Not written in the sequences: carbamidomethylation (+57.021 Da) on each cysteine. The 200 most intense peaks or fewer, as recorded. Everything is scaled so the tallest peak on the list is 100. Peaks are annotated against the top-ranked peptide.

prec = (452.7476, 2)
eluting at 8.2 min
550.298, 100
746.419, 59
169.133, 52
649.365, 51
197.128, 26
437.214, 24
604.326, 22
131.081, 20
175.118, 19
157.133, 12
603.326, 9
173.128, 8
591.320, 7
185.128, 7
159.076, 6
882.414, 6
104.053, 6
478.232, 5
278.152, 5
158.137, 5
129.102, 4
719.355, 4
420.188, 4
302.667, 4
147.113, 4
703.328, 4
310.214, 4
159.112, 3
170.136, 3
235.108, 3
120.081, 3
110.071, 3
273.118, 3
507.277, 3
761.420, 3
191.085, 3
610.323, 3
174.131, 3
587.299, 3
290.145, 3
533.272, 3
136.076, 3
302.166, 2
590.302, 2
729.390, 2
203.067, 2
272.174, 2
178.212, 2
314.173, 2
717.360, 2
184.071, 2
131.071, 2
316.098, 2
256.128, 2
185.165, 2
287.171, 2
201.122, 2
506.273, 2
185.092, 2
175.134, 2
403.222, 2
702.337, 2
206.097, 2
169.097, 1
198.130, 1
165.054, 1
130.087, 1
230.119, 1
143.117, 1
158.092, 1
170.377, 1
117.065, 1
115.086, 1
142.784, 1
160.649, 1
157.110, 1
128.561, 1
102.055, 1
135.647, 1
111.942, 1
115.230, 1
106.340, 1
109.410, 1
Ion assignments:
m/z 120.081: Imm-F
m/z 131.081: a2
m/z 157.110: y1-H2O
m/z 158.092: y1-NH3
m/z 159.076: b2
m/z 169.097: internal-AP
m/z 169.133: internal-PV-CO
m/z 170.136: internal-PV-CO 13C
m/z 175.118: y1
m/z 197.128: internal-PV
m/z 198.130: internal-PV 13C
m/z 256.128: b3
m/z 273.118: y2-NH3
m/z 290.145: y2
m/z 310.214: internal-PVI
m/z 420.188: y3-NH3
m/z 437.214: y3
m/z 533.272: y4-NH3
m/z 550.298: y4
m/z 649.365: y5
m/z 729.390: y6-NH3
m/z 746.419: y6
Call: SAPVIFDR [secure]
Mods: none
Formula: C41H65N11O12
Theoretical neutral mass: 903.4814 Da
Precursor error: -0.8 ppm
Share of listed intensity explained: 66%
Cleavages seen: 6 of 7
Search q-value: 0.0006
Neutral mass: 903.481 Da
Order not shown by the fragments: S1-A2

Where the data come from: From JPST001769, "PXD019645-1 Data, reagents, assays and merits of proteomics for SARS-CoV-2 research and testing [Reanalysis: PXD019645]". The proteins underwent trypsin digestion. For these measurements the instrument was Orbitrap Fusion Lumos.